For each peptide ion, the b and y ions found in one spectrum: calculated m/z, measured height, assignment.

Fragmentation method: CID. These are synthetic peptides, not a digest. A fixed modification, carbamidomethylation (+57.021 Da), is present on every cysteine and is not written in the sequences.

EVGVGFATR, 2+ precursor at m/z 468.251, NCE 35
551.2936 : 100 = y5; 347.2037 : 30 = y3; 707.3835 : 20 = y7;
494.2722 : 9 = y4; 276.1505 : 9 = y5++; 276.1666 : 9 = y2;
385.2082 : 7 = b4; 354.1954 : 5 = y7++; 229.1183 : 5 = b2;
175.1190 : 2 = y1; 660.3351 : 2 = b7; 650.3621 : 2 = y6;
325.6847 : 2 = y6++; 442.2296 : 1 = b5; 589.2980 : 1 = b6;
286.1397 : 1 = b3; 403.7296 : 1 = y8++; 761.3828 : 1 = b8;
806.4519 : 1 = y8

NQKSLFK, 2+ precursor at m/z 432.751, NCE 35
622.3923 : 100 = y5; 494.2973 : 50 = y4; 243.1088 : 41 = b2;
718.3882 : 32 = b6; 294.1812 : 28 = y2; 375.7291 : 21 = y6++;
147.1128 : 19 = y1; 407.2653 : 17 = y3; 571.3198 : 14 = b5;
371.2037 : 6 = b3; 458.2358 : 6 = b4; 750.4509 : 5 = y6;
229.6215 : 2 = b4++; 286.1635 : 2 = b5++

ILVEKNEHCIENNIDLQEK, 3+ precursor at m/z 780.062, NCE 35
1056.5049 : 100 = y17++; 1006.9708 : 38 = y16++; 911.4436 : 37 = b15++;
517.2980 : 32 = y4; 1102.5375 : 28 = y9; 632.3250 : 26 = y5;
973.4949 : 23 = y8; 942.4495 : 20 = y15++; 683.3452 : 19 = b11++;
562.2819 : 17 = b9++; 878.4020 : 17 = y14++; 853.9302 : 15 = b14++;
618.8239 : 14 = b10++; 740.3666 : 13 = b12++; 963.5258 : 13 = b8;
1215.6216 : 12 = y10; 745.4091 : 12 = y6; 1096.5363 : 11 = b18++;
1113.0470 : 11 = y18++; 797.3881 : 10 = b13++; 859.4520 : 10 = y7;
967.9857 : 7 = b16++; 482.2665 : 7 = b8++; 756.8592 : 6 = y12++;
688.3297 : 6 = y11++; 227.1754 : 6 = b2; 1032.0149 : 5 = b17++;
1375.6522 : 5 = y11; 826.4669 : 5 = b7; 455.2864 : 5 = b4;
326.2438 : 4 = b3; 404.2140 : 3 = y3; 276.1554 : 3 = y2;
583.3813 : 3 = b5; 697.4243 : 3 = b6; 1123.5564 : 2 = b9;
821.3805 : 2 = y13++; 1236.6405 : 2 = b10; 1365.6831 : 1 = b11;
487.2511 : 1 = y8++; 259.1526 : 1 = y4++; 608.3144 : 1 = y10++;
1512.7111 : 1 = y12; 1479.7261 : 1 = b12; 373.2082 : 1 = y6++;
1593.7689 : 1 = b13; 349.2158 : 1 = b6++; 1641.7537 : 1 = y13;
292.1943 : 1 = b5++; 430.2296 : 1 = y7++; 1706.8530 : 1 = b14

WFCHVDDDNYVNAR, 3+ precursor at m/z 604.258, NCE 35
459.2674 : 100 = y4; 676.7537 : 47 = b10++; 360.1990 : 46 = y3;
622.3307 : 30 = y5; 739.3099 : 27 = y12++; 595.2220 : 25 = b9++;
783.3093 : 15 = b12++; 812.8441 : 15 = y13++; 538.2006 : 11 = b8++;
730.3130 : 10 = b5; 659.2946 : 10 = y11++; 736.3737 : 8 = y6;
726.2879 : 8 = b11++; 1189.4368 : 7 = b9; 480.6871 : 5 = b7++;
1075.3938 : 4 = b8; 423.1736 : 4 = b6++; 426.2039 : 4 = y7++;
334.1550 : 3 = b2; 851.4006 : 3 = y7; 631.2446 : 3 = b4;
311.6690 : 3 = y5++; 246.1561 : 3 = y2; 966.4276 : 3 = y8;
590.7651 : 3 = y10++; 230.1373 : 3 = y4++; 845.3399 : 2 = b6;
960.3669 : 2 = b7; 1081.4545 : 2 = y9; 541.2309 : 2 = y9++;
1352.5001 : 2 = b10; 368.6905 : 1 = y6++; 365.6601 : 1 = b5++;
483.7174 : 1 = y8++; 494.1856 : 1 = b3; 818.8279 : 1 = b13++;
175.1190 : 1 = y1; 316.1259 : 1 = b4++; 1317.5818 : 1 = y11;
1180.5229 : 1 = y10; 1451.5685 : 1 = b11

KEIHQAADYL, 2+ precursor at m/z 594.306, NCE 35
528.7591 : 100 = b9++; 893.4476 : 51 = b8; 447.2274 : 37 = b8++;
295.1652 : 34 = y2; 508.2878 : 24 = b4; 636.3464 : 18 = b5;
778.4206 : 16 = b7; 817.3839 : 15 = y7; 707.3835 : 15 = b6;
680.3250 : 14 = y6; 481.2293 : 12 = y4; 530.2589 : 9 = y9++;
371.2289 : 9 = b3; 389.7140 : 8 = b7++; 552.2664 : 8 = y5;
930.4680 : 7 = y8; 410.1922 : 7 = y3; 354.1954 : 5 = b6++;
1059.5105 : 4 = y9; 1056.5109 : 4 = b9; 258.1448 : 3 = b2;
318.6768 : 1 = b5++

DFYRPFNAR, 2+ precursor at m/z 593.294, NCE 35
535.7802 : 100 = y8++; 604.3202 : 12 = y5; 582.2671 : 4 = b4;
679.3198 : 3 = b5; 923.4846 : 3 = y7; 1011.4683 : 2 = b8;
263.1026 : 2 = b2; 462.2459 : 2 = y7++; 826.3882 : 1 = b6;
940.4312 : 1 = b7; 360.1990 : 1 = y3; 506.2378 : 1 = b8++;
175.1190 : 1 = y1; 470.7192 : 1 = b7++; 380.7143 : 1 = y6++;
507.2674 : 1 = y4; 760.4213 : 1 = y6; 246.1561 : 1 = y2;
426.1660 : 1 = b3; 413.6978 : 1 = b6++; 340.1635 : 1 = b5++;
254.1373 : 1 = y4++; 302.6637 : 1 = y5++; 291.6372 : 1 = b4++

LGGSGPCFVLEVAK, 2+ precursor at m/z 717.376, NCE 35
1062.5652 : 100 = y9; 1119.5867 : 82 = y10; 632.3237 : 60 = y12++;
559.3450 : 45 = y5; 560.2970 : 38 = y10++; 660.8345 : 38 = y13++;
531.7863 : 37 = y9++; 658.4134 : 32 = y6; 446.2609 : 30 = y4;
603.8130 : 28 = y11++; 805.4818 : 25 = y7; 1216.6030 : 24 = b12;
1117.5347 : 19 = b11; 965.5125 : 18 = y8; 317.2183 : 15 = y3;
988.4921 : 15 = b10; 875.4080 : 14 = b9; 1287.6401 : 11 = b13;
1206.6188 : 9 = y11; 218.1499 : 9 = y2; 372.1878 : 8 = b5;
315.1663 : 8 = b4; 1263.6401 : 5 = y12; 776.3396 : 4 = b8;
469.2405 : 4 = b6; 1320.6616 : 4 = y13; 629.2712 : 3 = b7;
228.1343 : 2 = b3; 483.2599 : 1 = y8++

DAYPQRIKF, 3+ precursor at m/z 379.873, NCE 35
476.2742 : 100 = y7++; 394.7425 : 82 = y6++; 187.0713 : 16 = b2;
350.1347 : 8 = b3; 511.7927 : 5 = y8++; 486.7667 : 5 = b8++;
166.0863 : 4 = y1; 346.2161 : 1 = y5++; 282.1868 : 1 = y4++;
294.1812 : 1 = y2; 366.1772 : 1 = b6++; 407.2653 : 1 = y3;
844.4312 : 1 = b7; 447.1874 : 1 = b4; 691.4250 : 1 = y5;
575.2460 : 1 = b5; 204.1363 : 1 = y3++; 788.4777 : 1 = y6;
731.3471 : 1 = b6; 563.3664 : 1 = y4

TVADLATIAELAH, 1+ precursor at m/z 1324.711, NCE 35
938.5306 : 100 = y9; 785.4404 : 75 = b8; 540.2776 : 70 = y5;
985.5201 : 62 = b10; 1169.6412 : 51 = b12; 1098.6041 : 48 = b11;
1124.5946 : 48 = y11; 856.4775 : 38 = b9; 754.4094 : 38 = y7;
1053.5575 : 33 = y10; 653.3617 : 31 = y6; 672.3563 : 23 = b7;
469.2405 : 21 = y4; 825.4465 : 21 = y8; 571.3086 : 14 = b6;
500.2715 : 8 = b5; 1223.6631 : 3 = y12

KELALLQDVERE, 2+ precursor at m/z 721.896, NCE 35
888.4421 : 100 = y7; 775.3581 : 62 = y6; 648.3695 : 61 = b11++;
1001.5262 : 58 = y8; 1185.6473 : 50 = y10; 532.2725 : 50 = y4;
1072.5634 : 44 = y9; 1314.6899 : 37 = y11; 647.2995 : 35 = y5;
911.5197 : 32 = b8; 668.4341 : 28 = b6; 555.3501 : 27 = b5;
657.8486 : 15 = y11++; 371.2289 : 14 = b3; 442.2660 : 12 = b4;
304.1616 : 12 = y2; 1139.6306 : 12 = b10; 796.4927 : 11 = b7;
258.1448 : 9 = b2; 433.2041 : 9 = y3; 1010.5881 : 8 = b9;
593.3273 : 1 = y10++; 456.2635 : 1 = b8++; 501.2667 : 1 = y8++;
570.3190 : 1 = b10++; 1295.7318 : 1 = b11; 444.7247 : 1 = y7++;
388.1827 : 1 = y6++; 536.7853 : 1 = y9++

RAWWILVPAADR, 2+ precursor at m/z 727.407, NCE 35
1279.6946 : 100 = b11; 925.5406 : 68 = b7; 529.2729 : 30 = y5;
1297.7052 : 25 = y11; 826.4722 : 21 = b6; 741.4254 : 17 = y7;
854.5094 : 16 = y8; 1226.6681 : 15 = y10; 628.3413 : 14 = y6;
1040.5887 : 13 = y9; 713.3882 : 10 = b5; 1093.6305 : 8 = b9;
1164.6676 : 6 = b10; 600.3041 : 6 = b4; 511.8004 : 2 = b8++;
414.2248 : 2 = b3; 228.1455 : 2 = b2; 413.7398 : 2 = b6++;
432.2201 : 2 = y4; 649.3562 : 2 = y11++; 290.1459 : 2 = y2;
371.2163 : 1 = y7++; 361.1830 : 1 = y3; 463.2740 : 1 = b7++;
1022.5934 : 1 = b8; 547.3189 : 1 = b9++; 582.8375 : 1 = b10++